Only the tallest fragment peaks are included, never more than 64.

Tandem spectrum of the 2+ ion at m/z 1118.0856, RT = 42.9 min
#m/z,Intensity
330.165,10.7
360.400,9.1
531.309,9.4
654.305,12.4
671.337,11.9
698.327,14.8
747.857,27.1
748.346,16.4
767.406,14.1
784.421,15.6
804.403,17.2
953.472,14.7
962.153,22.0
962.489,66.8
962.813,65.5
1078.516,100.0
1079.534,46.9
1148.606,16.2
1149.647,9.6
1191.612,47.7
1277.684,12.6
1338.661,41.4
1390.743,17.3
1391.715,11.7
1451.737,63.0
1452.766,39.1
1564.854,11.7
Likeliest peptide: SELLNNILFLPEAASTFAER
Confidence: strong
Chemical formula: C101H159N25O32; Calculated mass: 2234.1583 Da; Precursor mass error: -0.7 ppm; Explained intensity: 44%; Cleavages seen: 6 of 19; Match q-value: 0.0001; Precursor neutral mass: 2234.157 Da
Fragment annotation:
b3+: 330.165
b6-NH3+: 654.305
b6+: 671.337
b7-NH3+: 767.406
b7+: 784.421
y10+: 1078.516
y11+: 1191.612
y12+: 1338.661
y13+: 1451.737
y14+: 1564.854

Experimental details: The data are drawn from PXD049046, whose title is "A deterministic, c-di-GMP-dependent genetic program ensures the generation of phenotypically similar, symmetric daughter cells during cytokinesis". The sample analysed here came from Myxococcus xanthus. The sample: material: cells; treatment: biotin 100 µM and cephalexin 35 µg/ml; time: 4 h; medium: 1% CTT liquid medium; extract: streptavidin enrichment of biotinylated proteins, on-bead tryptic digest. Enzyme: trypsin. Instrument and fragmentation method: Orbitrap Exploris 480, HCD.